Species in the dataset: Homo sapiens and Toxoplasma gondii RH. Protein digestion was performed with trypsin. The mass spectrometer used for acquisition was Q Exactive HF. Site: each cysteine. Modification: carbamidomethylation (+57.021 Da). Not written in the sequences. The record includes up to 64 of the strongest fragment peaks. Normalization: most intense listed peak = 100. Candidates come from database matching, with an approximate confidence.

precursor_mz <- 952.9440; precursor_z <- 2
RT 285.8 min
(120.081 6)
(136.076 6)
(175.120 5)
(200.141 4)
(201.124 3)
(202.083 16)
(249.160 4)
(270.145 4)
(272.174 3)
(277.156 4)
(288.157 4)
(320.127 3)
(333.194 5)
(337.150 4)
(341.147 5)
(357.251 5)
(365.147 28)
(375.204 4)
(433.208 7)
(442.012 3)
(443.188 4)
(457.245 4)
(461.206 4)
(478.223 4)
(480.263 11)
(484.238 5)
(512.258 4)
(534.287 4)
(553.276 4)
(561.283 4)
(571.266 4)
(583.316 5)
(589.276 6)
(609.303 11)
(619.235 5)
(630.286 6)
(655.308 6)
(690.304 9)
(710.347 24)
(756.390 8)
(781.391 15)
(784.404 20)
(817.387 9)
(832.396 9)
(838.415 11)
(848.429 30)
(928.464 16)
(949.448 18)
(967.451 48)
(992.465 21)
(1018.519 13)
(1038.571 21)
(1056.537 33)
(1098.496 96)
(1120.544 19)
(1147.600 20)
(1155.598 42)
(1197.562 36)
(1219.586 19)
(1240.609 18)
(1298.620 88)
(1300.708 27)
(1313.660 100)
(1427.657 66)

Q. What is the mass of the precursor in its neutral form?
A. Neutral mass = 2 × (m/z − 1.00728) = 1903.873 Da.

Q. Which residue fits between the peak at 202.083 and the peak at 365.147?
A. The two peaks differ by 163.064; this matches tyrosine (Y), residue mass 163.063.

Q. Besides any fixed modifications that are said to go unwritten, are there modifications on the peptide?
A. No, none.

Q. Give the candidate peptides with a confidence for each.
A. SNYLETVMEQTEFWK [confident]

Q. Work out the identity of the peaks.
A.
immonium F: 120.081
immonium Y: 136.076
int. TV: 201.124
b2: 202.083
int. YL-28: 249.160
int. YL: 277.156
y2: 333.194
a3: 337.150
b3: 365.147
b4-17: 461.206
b4: 478.223
y3: 480.263
y7^2: 484.238
y4: 609.303
b6-18: 690.304
y5: 710.347
y6: 838.415
y7-18: 949.448
y7: 967.451
y8: 1098.496
y9: 1197.562
y10: 1298.620
y11: 1427.657

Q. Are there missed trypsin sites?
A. It has none.

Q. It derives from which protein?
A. DEAD/DEAH box helicase domain-containing protein (TGVEG_294350, B9PYA4, Toxoplasma gondii), residues 1716 to 1730; it is shared, with other genes numbering 1.

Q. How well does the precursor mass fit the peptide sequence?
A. m/z calculated: 952.9404. Resulting error: +3.8 ppm.